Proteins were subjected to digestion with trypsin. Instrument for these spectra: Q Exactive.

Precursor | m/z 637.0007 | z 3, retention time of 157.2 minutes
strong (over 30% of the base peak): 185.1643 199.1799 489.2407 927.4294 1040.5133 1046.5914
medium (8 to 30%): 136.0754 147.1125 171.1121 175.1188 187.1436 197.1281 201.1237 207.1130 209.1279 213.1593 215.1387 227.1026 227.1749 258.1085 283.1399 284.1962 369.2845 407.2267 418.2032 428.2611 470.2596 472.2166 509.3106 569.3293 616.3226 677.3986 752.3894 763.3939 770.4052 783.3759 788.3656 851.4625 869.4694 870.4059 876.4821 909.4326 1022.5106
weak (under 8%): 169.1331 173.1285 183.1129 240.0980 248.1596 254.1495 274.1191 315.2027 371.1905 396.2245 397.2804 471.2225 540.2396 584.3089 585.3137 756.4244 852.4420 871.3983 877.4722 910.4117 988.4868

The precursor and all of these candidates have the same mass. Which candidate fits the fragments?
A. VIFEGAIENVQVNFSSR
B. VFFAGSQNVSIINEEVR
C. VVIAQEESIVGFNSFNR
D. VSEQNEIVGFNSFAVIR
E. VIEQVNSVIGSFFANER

E, that is, VIEQVNSVIGSFFANER. Matched ions (b and y): 2 for A, 1 for B, 1 for C, 1 for D and 12 for E.

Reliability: confident
Assigned peaks: 171.1121 is internal-IG, 175.1188 is y1, 185.1643 is a2, 213.1593 is b2, 240.0980 is internal-EQ-H2O, 258.1085 is internal-EQ, 371.1905 is internal-IEQ, 418.2032 is y3, 470.2596 is b4, 472.2166 is y4-NH3, 489.2407 is y4, 569.3293 is b5, 752.3894 is b7-H2O, 770.4052 is b7, 783.3759 is y6, 851.4625 is b8-H2O, 852.4420 is b8-NH3, 869.4694 is b8, 870.4059 is y7, 910.4117 is y8-NH3, 927.4294 is y8, 1022.5106 is y9-H2O, 1040.5133 is y9